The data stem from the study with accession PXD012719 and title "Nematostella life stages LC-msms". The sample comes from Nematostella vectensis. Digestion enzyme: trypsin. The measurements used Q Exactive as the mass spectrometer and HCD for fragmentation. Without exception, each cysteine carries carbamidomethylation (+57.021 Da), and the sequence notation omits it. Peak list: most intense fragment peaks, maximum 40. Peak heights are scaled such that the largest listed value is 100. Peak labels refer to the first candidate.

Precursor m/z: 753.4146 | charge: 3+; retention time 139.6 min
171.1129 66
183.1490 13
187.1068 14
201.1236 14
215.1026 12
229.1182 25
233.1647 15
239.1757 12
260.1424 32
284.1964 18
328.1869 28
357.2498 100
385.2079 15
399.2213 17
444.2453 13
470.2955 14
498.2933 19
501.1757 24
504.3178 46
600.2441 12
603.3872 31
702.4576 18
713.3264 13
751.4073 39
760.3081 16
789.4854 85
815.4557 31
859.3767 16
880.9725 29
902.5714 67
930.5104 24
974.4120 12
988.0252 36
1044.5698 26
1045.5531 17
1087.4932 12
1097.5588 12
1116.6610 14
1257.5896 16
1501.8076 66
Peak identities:
- y3 +PIK, 357.2498
- y4 +F, 504.3178
- y5 +V, 603.3872
- y6 +V, 702.4576
- y7 +S, 789.4854
- y8 +L, 902.5714
- y10 +DV, 1116.6610
- y13 +PCQ, 1501.8076
- y13^2+, 751.4073
- y14^2+ +K, 815.4557
- y15^2+ +M, 880.9725
- y16^2+ +V, 930.5104
- y17^2+ +D, 988.0252
- y18^2+ +L, 1044.5698
- b2 +GI, 171.1129
- b3 +L, 284.1964
- b4 +D, 399.2213
- b5 +V, 498.2933
- b11, 1257.5896
- a5, 470.2955
- internal SV, 187.1068
- internal LS, 201.1236
- internal DV, 215.1026
- internal LD, 229.1182
- internal MK, 260.1424
- internal LDV, 328.1869
- internal PCQD, 501.1757
- internal PCQDV, 600.2441
- internal PCQDVL, 713.3264
Matches:
1) GILDVMKPCQDVLSVVFPIK: confident, 99%
PTMs: only the fixed ones; Chemical formula: C103H172N24O28S2; Monoisotopic mass: 2257.2214 Da; Mass error: +0.2 ppm; Explained intensity: 86%; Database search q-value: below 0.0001; Protein: Glutamate dehydrogenase (NEMVEDRAFT_v1g243194, A7S6F3); Residues the ladder does not order: G1-I2, P8-Q10, P18-K20